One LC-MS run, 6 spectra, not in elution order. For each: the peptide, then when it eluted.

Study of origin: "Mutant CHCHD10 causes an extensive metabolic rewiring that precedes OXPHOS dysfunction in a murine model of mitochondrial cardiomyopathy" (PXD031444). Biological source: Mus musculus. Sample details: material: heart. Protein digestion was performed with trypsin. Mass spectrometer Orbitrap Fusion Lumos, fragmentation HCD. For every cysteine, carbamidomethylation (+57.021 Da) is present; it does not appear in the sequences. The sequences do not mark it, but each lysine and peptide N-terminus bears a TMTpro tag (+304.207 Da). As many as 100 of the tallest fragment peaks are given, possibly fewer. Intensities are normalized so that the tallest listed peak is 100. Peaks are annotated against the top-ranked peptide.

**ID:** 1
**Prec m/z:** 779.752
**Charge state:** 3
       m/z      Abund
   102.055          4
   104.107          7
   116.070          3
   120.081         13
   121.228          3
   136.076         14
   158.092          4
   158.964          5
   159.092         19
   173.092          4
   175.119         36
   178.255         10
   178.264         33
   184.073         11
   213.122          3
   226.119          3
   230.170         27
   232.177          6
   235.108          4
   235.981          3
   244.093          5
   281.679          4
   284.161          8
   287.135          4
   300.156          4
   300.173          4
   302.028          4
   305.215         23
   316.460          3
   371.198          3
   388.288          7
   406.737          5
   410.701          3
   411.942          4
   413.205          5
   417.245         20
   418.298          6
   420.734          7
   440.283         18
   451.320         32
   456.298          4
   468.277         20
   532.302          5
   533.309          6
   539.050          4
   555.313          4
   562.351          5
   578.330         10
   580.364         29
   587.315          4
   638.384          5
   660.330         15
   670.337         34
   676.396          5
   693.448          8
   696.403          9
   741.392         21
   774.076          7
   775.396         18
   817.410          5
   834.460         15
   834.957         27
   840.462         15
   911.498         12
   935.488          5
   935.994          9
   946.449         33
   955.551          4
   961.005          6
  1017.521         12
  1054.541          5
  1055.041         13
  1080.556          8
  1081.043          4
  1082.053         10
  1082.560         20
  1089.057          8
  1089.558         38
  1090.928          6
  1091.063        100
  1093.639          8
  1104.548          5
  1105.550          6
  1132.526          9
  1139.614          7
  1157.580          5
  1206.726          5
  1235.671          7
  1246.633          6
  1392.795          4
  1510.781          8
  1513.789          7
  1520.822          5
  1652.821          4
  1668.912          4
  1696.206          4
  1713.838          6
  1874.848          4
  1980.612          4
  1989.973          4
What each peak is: 175.119: y1 +R | 417.245: y3 +LE | 660.330: y5 +NE | 696.403: y8 2+ +WLK | 1520.822: y9 +E | 834.460: y10 2+ +F | 935.488: y12 2+ +SD | 468.277: b1 +Y | 555.313: b2 +S | 670.337: b3 +D | 817.410: b4 +F | 946.449: b5 +E | 1132.526: b6 +W | 961.005: b10 2+ | 1082.053: b12 2+ +LE | 158.092: y1-NH3 | 287.135: y2-NH3 | 440.283: a1 | 774.076: parent-NH3 3+ | 676.396: int. KNE | 102.055: imm. E | 120.081: imm. F | 136.076: imm. Y | 159.092: imm. W | 305.215: whole tag | 834.957: y10 2+ iso1 | 935.994: y12 2+ iso1 | 1082.560: b12 2+ iso1
Suggested sequence: YSDFEWLKNELER
Match probability: 99%
RT: 94.0 min

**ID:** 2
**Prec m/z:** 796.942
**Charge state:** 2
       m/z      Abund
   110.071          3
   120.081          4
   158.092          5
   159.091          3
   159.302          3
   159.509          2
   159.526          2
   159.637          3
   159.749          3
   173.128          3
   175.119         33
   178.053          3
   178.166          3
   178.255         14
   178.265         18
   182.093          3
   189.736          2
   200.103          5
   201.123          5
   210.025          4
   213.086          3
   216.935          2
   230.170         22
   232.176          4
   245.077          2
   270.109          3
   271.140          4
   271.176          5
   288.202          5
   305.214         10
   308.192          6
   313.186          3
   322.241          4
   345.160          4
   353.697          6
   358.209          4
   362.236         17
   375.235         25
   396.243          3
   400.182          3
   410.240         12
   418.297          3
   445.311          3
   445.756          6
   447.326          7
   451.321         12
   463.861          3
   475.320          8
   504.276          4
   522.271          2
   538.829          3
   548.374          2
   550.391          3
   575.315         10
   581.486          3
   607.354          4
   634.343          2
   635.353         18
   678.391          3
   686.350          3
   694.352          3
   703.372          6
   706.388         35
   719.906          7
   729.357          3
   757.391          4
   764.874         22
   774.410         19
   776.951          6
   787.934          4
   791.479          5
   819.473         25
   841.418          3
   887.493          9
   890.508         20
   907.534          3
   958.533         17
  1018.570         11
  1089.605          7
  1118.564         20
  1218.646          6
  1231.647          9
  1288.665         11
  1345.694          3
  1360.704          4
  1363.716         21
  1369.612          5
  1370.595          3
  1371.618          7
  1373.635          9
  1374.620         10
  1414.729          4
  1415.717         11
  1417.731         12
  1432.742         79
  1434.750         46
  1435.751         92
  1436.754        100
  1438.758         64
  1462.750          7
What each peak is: 175.119: y1 +R | 288.202: y2 +L | 375.235: y3 +S | 504.276: y4 +E | 575.315: y5 +A | 703.372: y6 +Q | 774.410: y7 +A | 887.493: y8 +I | 958.533: y9 +A | 1118.564: y10 +C | 1231.647: y11 +L | 362.236: b1 +G | 475.320: b2 +L | 635.353: b3 +C | 706.388: b4 +A | 819.473: b5 +I | 890.508: b6 +A | 1018.570: b7 +Q | 1089.605: b8 +A | 1218.646: b9 +E | 158.092: y1-NH3 | 271.176: y2-NH3 | 358.209: y3-NH3 | 686.350: y6-NH3 | 757.391: y7-NH3 | 1288.665: b10-NH3 | 447.326: a2 | 607.354: a3 | 678.391: a4 | 791.479: a5 | 787.934: parent-H2O 2+ | 271.140: int. AQA | 313.186: int. IAQ | 345.160: int. LCA | 400.182: int. AQAE | 305.214: whole tag
Suggested sequence: GLCAIAQAESLR
Match probability: 99%
RT: 62.7 min

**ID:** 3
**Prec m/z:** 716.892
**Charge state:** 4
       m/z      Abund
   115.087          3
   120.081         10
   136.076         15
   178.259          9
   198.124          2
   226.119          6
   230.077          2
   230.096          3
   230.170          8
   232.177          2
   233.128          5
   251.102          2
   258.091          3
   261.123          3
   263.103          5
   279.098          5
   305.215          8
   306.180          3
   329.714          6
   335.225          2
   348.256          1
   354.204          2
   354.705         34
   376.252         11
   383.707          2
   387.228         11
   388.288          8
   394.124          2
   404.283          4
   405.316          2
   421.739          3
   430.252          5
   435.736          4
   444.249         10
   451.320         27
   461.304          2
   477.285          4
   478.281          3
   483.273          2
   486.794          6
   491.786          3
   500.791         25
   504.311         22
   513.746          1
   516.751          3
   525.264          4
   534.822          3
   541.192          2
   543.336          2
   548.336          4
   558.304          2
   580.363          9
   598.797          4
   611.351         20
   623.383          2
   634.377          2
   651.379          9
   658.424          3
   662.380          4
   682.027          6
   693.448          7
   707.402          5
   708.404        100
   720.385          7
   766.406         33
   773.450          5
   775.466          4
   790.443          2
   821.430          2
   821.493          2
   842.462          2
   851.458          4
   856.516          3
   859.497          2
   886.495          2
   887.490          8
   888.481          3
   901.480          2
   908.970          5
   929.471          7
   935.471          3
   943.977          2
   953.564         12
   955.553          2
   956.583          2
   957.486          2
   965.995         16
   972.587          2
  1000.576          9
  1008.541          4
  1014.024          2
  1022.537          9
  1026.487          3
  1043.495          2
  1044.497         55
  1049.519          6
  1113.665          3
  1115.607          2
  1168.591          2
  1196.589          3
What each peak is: 451.320: y1 +K | 611.351: y2 +C | 306.180: y2 2+ | 708.404: y3 +P | 354.705: y3 2+ | 821.493: y4 +I | 376.252: b1 +A | 504.311: b2 +Q | 651.379: b3 +F | 766.406: b4 +D | 929.471: b5 +Y | 1044.497: b6 +D | 851.458: b9 2+ +PQK | 908.970: b10 2+ +D | 965.995: b11 2+ +N | 1022.537: b12 2+ +L | 1026.487: b6-H2O | 957.486: b11-NH3 2+ | 1014.024: b12-NH3 2+ | 348.256: a1 | 623.383: a3 | 901.480: a5 | 198.124: int. PQ-CO | 226.119: int. PQ | 230.077: int. DN | 230.096: int. PC-CO | 251.102: int. DY-CO | 258.091: int. PC | 263.103: int. FD | 279.098: int. DY | 394.124: int. DYD | 541.192: int. FDYD | 658.424: int. PQK | 662.380: int. KDN | 773.450: int. DPQK | 775.466: int. KDNL | 790.443: int. QKDN | 887.490: int. PQKDN | 1000.576: int. PQKDNL | 120.081: imm. F | 136.076: imm. Y | 305.215: whole tag
Suggested sequence: AQFDYDPQKDNLIPCK
Match probability: 99%
Looks chimeric with: VGSGDTNNFPYLEK, charge 3, m/z 717.05; its peaks: 461.304: b2 | 548.336: b3 | 580.363: y2 | 693.448: y3 | 720.385: b5 | 821.430: b6 | 856.516: y4 | 935.471: b7 | 953.564: y5 | 1049.519: b8 | 1196.589: b9
RT: 66.2 min

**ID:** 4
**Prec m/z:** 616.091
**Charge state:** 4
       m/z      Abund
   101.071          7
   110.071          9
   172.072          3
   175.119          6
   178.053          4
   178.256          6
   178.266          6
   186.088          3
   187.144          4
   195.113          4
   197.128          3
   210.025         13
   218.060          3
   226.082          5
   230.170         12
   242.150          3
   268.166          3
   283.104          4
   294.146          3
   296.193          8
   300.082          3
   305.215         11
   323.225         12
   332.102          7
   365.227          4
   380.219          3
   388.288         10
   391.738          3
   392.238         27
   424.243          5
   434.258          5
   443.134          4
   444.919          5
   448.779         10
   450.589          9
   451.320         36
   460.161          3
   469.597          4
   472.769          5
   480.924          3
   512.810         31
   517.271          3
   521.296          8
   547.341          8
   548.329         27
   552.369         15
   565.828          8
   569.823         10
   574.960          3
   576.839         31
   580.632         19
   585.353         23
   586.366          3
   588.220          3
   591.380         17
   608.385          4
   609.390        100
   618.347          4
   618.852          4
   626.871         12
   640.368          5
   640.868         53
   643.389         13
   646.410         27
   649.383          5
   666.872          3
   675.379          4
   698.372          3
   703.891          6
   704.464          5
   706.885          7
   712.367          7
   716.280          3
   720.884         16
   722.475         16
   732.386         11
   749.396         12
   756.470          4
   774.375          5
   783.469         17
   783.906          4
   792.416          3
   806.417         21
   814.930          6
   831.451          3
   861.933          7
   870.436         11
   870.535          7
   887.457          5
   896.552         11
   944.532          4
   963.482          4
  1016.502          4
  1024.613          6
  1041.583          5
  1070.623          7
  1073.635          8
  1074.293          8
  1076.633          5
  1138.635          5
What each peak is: 451.320: y1 +K | 552.369: y2 +T | 609.390: y3 +G | 722.475: y4 +I | 434.258: b1 +E | 547.341: b2 +I | 646.410: b3 +V | 783.469: b4 +H | 392.238: b4 2+ | 896.552: b5 +I | 448.779: b5 2+ | 1024.613: b6 +Q | 512.810: b6 2+ | 548.329: b7 2+ +A | 576.839: b8 2+ +G | 640.868: b9 2+ +Q | 720.884: b10 2+ +C | 749.396: b11 2+ +G | 806.417: b12 2+ +N | 591.380: y3-H2O | 296.193: y3-H2O 2+ | 704.464: y4-H2O | 712.367: b10-NH3 2+ | 861.933: b13-NH3 2+ | 172.072: int. GN | 186.088: int. GQ | 218.060: int. CG | 242.150: int. IQ | 332.102: int. CGN | 460.161: int. QCGN | 101.071: imm. Q | 110.071: imm. H | 305.215: whole tag
Suggested sequence: EIVHIQAGQCGNQIGTK
Match probability: 99%
RT: 46.1 min

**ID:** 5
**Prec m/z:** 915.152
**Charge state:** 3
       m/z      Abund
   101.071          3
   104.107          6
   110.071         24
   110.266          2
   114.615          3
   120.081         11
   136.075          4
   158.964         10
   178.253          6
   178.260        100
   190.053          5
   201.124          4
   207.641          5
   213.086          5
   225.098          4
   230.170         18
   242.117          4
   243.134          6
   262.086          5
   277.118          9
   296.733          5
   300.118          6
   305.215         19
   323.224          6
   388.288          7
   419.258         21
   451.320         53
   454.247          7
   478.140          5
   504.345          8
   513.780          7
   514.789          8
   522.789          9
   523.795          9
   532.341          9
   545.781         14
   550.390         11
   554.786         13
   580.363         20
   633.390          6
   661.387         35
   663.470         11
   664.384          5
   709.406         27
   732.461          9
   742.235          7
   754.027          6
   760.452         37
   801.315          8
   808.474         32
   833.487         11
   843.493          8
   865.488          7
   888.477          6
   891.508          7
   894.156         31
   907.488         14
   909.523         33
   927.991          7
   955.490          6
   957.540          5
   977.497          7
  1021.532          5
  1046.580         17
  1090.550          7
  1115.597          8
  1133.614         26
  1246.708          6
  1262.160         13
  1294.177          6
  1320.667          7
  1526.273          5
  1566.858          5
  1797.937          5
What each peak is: 451.320: y1 +K | 580.363: y2 +E | 709.406: y3 +E | 808.474: y4 +V | 909.523: y5 +T | 1046.580: y6 +H | 523.795: y6 2+ | 1133.614: y7 +S | 1246.708: y8 +L | 419.258: b1 +N | 532.341: b2 +I | 661.387: b3 +E | 760.452: b4 +V | 907.488: b5 +M[Oxidation] | 1021.532: b6 +N | 891.508: y5-H2O | 514.789: y6-H2O 2+ | 1115.597: y7-H2O | 843.493: b5-CH4SO | 957.540: b6-CH4SO | 1090.550: b7-H2O | 504.345: a2 | 633.390: a3 | 732.461: a4 | 201.124: int. LS | 225.098: int. SH | 243.134: int. IE | 262.086: int. M[Oxidation]N | 277.118: int. FE | 110.071: imm. H | 120.081: imm. F | 305.215: whole tag
Suggested sequence: NIEVM[Oxidation]NSFELLSHTVEEK
Match probability: 99%
RT: 87.0 min

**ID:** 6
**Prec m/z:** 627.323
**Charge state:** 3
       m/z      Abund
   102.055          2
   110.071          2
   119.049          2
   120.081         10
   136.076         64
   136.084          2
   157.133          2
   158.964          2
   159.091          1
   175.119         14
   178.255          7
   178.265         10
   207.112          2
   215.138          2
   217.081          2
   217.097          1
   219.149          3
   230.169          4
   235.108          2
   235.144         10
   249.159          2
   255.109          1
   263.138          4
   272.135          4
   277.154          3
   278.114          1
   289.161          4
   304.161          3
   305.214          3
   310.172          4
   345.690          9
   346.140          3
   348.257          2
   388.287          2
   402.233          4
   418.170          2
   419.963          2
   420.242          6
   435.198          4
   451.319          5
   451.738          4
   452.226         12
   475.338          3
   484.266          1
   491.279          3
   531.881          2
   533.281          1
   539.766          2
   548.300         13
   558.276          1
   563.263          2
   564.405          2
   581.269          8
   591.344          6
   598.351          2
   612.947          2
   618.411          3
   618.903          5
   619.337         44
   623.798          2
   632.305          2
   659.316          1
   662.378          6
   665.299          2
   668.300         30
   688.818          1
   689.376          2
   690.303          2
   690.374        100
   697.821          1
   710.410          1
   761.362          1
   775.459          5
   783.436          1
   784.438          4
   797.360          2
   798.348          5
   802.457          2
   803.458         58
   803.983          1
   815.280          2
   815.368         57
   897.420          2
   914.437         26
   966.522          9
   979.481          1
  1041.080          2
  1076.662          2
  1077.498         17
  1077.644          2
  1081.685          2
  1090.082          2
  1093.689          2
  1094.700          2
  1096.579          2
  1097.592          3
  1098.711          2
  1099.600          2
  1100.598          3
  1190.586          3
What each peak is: 175.119: y1 +R | 289.161: y2 +N | 452.226: y3 +Y | 581.269: y4 +E | 668.300: y5 +S | 815.368: y6 +F | 914.437: y7 +V | 1077.498: y8 +Y | 1190.586: y9 +L | 420.242: b1 +D | 491.279: b2 +A | 548.300: b3 +G | 619.337: b4 +A | 690.374: b5 +A | 803.458: b6 +L | 966.522: b7 +Y | 272.135: y2-NH3 | 435.198: y3-NH3 | 563.263: y4-H2O | 797.360: y6-H2O | 798.348: y6-NH3 | 591.344: a4 | 662.378: a5 | 775.459: a6 | 207.112: int. FS-CO | 217.081: int. SE | 217.097: int. FS-H2O | 235.108: int. FS | 235.144: int. YV-CO | 249.159: int. LY-CO | 263.138: int. YV | 277.154: int. LY | 278.114: int. YN | 102.055: imm. E | 120.081: imm. F | 136.076: imm. Y | 305.214: whole tag
Suggested sequence: DAGAALYVFSEYNR
Match probability: 99%
RT: 77.6 min